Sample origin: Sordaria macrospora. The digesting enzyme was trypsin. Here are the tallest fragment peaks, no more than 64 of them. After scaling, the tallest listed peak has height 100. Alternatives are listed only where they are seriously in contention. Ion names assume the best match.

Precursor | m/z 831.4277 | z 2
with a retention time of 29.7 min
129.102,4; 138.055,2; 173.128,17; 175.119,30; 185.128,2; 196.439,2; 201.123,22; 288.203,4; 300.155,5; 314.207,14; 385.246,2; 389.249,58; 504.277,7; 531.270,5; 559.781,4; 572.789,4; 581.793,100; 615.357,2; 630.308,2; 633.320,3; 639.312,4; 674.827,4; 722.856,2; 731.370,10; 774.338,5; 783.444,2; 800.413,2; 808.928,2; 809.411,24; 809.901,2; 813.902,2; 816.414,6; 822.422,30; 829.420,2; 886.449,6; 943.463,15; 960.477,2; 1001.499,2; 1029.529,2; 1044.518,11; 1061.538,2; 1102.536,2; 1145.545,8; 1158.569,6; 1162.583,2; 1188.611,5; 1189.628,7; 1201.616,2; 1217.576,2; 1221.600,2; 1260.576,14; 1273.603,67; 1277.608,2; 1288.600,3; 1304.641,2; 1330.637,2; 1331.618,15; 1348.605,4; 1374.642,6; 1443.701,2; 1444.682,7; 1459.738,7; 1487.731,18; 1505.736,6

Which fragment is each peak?
mz,ion
175.12,y1 +R
288.20,y2 +L
389.25,y3 +T
504.28,y4 +D
633.32,y5 +E
960.48,y9
1061.54,y10 +T
531.27,y10(2+)
1162.58,y11 +T
581.79,y11(2+)
1277.61,y12 +D
639.31,y12(2+)
674.83,y13(2+) +A
731.37,y14(2+) +L
201.12,b2 +SI
314.21,b3 +L
385.25,b4 +A
816.41,b9
1029.53,b11 +GR
1158.57,b12 +E
1273.60,b13 +D
1374.64,b14 +T
1487.73,b15 +L
829.42,y7-NH3
886.45,y8-NH3
943.46,y9-NH3
1044.52,y10-NH3
1145.55,y11-NH3
572.79,y11-H2O(2+)
1260.58,y12-NH3
630.31,y12-H2O(2+)
1330.64,y13-H2O
1331.62,y13-NH3
1443.70,y14-H2O
722.86,y14-NH3(2+)
173.13,a2
1459.74,a15
822.42,prec-H2O(2+)
185.13,int LA
300.16,int LAD

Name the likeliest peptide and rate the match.
SILADTTGGGREDTLR
Confidence: confident, 99%
Other possibilities: none

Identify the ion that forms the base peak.
m/z 581.793 is due to y11(2+), that is, the last 11 residues (TTGGGREDTLR), charge 2+.